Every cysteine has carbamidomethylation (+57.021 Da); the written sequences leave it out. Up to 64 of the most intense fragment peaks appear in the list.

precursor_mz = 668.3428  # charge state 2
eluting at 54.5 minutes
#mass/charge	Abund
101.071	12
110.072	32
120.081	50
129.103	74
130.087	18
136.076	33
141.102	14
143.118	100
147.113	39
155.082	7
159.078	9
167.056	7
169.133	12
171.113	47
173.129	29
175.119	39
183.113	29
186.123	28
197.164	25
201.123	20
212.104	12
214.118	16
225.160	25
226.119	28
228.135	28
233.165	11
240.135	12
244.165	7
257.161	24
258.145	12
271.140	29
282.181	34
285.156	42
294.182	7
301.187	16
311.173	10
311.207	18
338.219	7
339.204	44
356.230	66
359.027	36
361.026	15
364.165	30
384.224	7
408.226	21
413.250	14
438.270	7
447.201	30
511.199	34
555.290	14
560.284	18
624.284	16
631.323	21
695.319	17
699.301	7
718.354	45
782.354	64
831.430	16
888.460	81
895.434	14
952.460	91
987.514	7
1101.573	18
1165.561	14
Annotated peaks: 129.103 [y1-18]; 130.087 [y1-17]; 143.118 [a2]; 147.113 [y1]; 171.113 [b2]; 214.118 [int(GGV)]; 228.135 [b3]; 240.135 [int(GLS-18)]; 257.161 [a4]; 258.145 [int(GLS)]; 271.140 [int(GGVG)]; 285.156 [b4]; 356.230 [a5]; 364.165 [y3]; 384.224 [b5]; 447.201 [y4-64]; 511.199 [y4]; 560.284 [y5-64]; 624.284 [y5]; 631.323 [y13-17^2]; 695.319 [y6]; 718.354 [y7-64]; 782.354 [y7]; 888.460 [y9-64]; 895.434 [y8]; 952.460 [y9]; 1101.573 [y12-64]; 1165.561 [y12]
Proposed peptide: GLGGVGLSAIM[Oxidation]GCK [99%]
Modifications: oxidation on M11
Monoisotopic mass: 1334.6686 Da
Precursor error: +1.8 ppm
Protein match: Alcohol dehydrogenase 1A (ADH1A, P07327)
Residues: 200-213

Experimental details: Taxonomy: Homo sapiens. Experimental condition: material: liver tissue; method: LC-MS/MS, Q Exactive HF. The spectra were recorded with HCD fragmentation.